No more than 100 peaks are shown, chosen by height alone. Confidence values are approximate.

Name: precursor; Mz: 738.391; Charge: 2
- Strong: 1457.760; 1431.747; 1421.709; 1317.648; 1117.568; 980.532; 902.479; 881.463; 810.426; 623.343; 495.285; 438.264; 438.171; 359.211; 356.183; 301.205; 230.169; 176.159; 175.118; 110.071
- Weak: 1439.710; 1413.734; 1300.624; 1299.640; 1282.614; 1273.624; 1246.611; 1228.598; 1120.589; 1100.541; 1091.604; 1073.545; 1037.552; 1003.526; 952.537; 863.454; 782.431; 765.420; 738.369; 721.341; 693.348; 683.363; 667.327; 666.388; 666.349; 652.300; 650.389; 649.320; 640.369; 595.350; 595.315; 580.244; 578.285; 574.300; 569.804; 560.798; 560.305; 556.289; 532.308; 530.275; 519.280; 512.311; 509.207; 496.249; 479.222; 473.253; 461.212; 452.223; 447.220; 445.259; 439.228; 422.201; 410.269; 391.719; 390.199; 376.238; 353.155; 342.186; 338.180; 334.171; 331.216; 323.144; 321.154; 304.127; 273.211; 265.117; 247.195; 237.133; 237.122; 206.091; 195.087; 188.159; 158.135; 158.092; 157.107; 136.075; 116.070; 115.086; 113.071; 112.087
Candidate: [+229.1629]-ENTHVAVGTYR
Confidence: near certain, 99%
Calculated monoisotopic mass: 1474.7731 Da
Bond coverage: 10 of 10
Fragment ions: {"175.118": "y1 +R", "338.180": "y2 +Y", "439.228": "y3 +T", "496.249": "y4 +G", "595.315": "y5 +V", "666.349": "y6 +A", "765.420": "y7 +V", "902.479": "y8 +H", "1003.526": "y9 +T", "1117.568": "y10 +N", "359.211": "b1 +[+229.1629]-E", "473.253": "b2 +N", "574.300": "b3 +T", "810.426": "b5 +HV", "881.463": "b6 +A", "980.532": "b7 +V", "1037.552": "b8 +G", "519.280": "b8++", "569.804": "b9++ +T", "157.107": "y1-H2O", "158.092": "y1-NH3", "321.154": "y2-NH3", "422.201": "y3-NH3", "479.222": "y4-NH3", "578.285": "y5-NH3", "649.320": "y6-NH3", "1100.541": "y10-NH3", "556.289": "b3-H2O", "693.348": "b4-H2O", "863.454": "b6-H2O", "1120.589": "b9-H2O", "560.798": "b9-H2O++", "331.216": "a1", "445.259": "a2", "782.431": "a5", "952.537": "a7", "353.155": "NTH internal", "452.223": "NTHV internal", "110.071": "immonium H", "112.087": "immonium R-NH3", "136.075": "immonium Y", "230.169": "whole tag"}

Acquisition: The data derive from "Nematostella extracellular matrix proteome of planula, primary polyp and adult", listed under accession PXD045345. Biological source: Nematostella vectensis. Recorded for this sample: material: decellularized mesoglea (extracellular matrix). The peptides result from digestion with trypsin. The mass spectrometer was Q Exactive.